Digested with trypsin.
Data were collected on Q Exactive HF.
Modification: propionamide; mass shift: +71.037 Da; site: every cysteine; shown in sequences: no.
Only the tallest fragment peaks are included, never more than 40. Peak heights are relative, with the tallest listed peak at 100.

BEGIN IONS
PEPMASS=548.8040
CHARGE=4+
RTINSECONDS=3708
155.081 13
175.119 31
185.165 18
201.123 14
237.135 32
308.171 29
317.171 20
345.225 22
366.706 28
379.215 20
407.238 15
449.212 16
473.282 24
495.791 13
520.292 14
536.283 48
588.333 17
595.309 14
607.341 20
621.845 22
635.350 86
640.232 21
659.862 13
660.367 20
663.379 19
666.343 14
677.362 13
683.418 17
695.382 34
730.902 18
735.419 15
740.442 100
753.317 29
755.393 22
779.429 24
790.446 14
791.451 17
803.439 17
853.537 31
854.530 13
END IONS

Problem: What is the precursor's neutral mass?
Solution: 2191.187 Da, calculated as (m/z − 1.00728) × 4.

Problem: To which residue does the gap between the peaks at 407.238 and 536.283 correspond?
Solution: Subtraction gives 129.045, which matches the residue mass of glutamate (E) (129.043).

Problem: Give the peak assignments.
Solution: {"y1": 175.119, "y3": 345.225, "y4": 473.282, "y6": 683.418, "y7": 740.442, "y9++": 495.791, "y11++": 588.333, "y12++": 659.862, "y13++": 695.382, "y14++": 730.902, "y15++": 779.429, "b3": 308.171, "b4": 407.238, "b5": 536.283, "b6": 635.350, "b7++": 366.706, "b8": 803.439, "b15++": 755.393, "int GP": 155.081, "int HV": 237.135, "y12++ isotope": 660.367}

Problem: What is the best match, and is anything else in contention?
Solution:
#1 GIHVEVPAAE[+14.0157]ANHLGPLQVAR (0.90)

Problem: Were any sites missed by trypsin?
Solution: None.